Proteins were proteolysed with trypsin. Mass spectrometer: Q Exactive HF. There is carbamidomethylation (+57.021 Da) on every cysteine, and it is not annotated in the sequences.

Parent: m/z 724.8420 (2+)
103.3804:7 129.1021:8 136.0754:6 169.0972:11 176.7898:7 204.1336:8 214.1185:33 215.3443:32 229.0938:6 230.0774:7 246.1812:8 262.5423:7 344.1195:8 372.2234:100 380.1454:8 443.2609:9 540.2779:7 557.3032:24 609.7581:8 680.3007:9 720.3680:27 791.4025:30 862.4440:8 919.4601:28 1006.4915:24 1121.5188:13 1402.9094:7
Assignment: VNNDSGAAYNAPAGK
Confidence: almost certain, 99%
Modifications: none
Chemical formula: C60H93N19O23
Error: +0.2 ppm
Share of listed intensity explained: 79%
Backbone bonds with an ion: 11 of 14
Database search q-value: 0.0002
Observed mass: 1447.669 Da
Labelled peaks: 129.1021 is y_1-H2O | 136.0754 is imm(Y) | 169.0972 is internal AP | 204.1336 is y_2 | 214.1185 is b_2 | 229.0938 is internal NN | 230.0774 is internal ND | 344.1195 is internal NND | 372.2234 is y_4 | 443.2609 is y_5 | 540.2779 is y_6-NH3 | 557.3032 is y_6 | 720.3680 is y_7 | 791.4025 is y_8 | 862.4440 is y_9 | 919.4601 is y_10 | 1006.4915 is y_11 | 1121.5188 is y_12